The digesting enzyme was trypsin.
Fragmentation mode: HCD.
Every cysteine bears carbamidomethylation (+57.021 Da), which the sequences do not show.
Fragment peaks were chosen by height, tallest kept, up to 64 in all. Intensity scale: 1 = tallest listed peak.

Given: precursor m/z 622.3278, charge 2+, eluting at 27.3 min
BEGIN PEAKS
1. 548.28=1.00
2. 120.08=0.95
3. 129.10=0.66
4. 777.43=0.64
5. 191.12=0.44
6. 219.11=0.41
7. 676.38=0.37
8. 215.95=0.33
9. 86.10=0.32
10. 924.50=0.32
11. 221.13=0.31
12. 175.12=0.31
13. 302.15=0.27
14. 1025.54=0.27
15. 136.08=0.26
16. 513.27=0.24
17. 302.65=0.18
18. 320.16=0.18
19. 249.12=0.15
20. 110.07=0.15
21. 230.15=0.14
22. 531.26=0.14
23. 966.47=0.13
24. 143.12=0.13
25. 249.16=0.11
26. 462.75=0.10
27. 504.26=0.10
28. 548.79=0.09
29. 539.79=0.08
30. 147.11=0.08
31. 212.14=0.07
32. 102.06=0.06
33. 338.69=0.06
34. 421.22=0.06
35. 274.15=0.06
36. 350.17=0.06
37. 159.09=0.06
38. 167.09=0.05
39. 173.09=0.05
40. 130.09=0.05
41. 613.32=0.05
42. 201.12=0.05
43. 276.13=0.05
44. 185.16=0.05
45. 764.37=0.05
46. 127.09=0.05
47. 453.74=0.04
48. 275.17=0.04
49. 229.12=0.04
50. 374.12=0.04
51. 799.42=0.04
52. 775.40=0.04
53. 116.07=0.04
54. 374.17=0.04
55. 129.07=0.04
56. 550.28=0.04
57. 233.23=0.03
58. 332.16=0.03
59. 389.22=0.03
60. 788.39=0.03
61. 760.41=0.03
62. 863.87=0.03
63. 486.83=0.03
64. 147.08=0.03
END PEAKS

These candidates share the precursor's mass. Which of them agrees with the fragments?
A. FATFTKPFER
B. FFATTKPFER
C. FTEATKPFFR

FATFTKPFER, labeled A. Looking at matched b and y ions, we get 13 for A, 7 for B and 4 for C.

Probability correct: 99%
Annotated peaks: 102.06 -> imm(E) | 120.08 -> imm(F) | 173.09 -> internal-AT | 175.12 -> y1 | 191.12 -> a2 | 212.14 -> internal-TK-H2O | 219.11 -> b2 | 221.13 -> internal-TF-CO | 230.15 -> internal-TK | 249.12 -> internal-TF | 302.15 -> b3-H2O | 320.16 -> b3 | 332.16 -> internal-TFT-H2O | 338.69 -> y5++ | 350.17 -> internal-TFT | 374.17 -> internal-PFE | 389.22 -> y6++ | 453.74 -> y7-H2O++ | 462.75 -> y7++ | 504.26 -> y8-H2O++ | 513.27 -> y8++ | 531.26 -> y4-NH3 | 539.79 -> y9-H2O++ | 548.28 -> y4 | 548.79 -> y9++ | 613.32 -> prec-H2O++ | 676.38 -> y5 | 775.40 -> b7-H2O | 777.43 -> y6 | 924.50 -> y7 | 1025.54 -> y8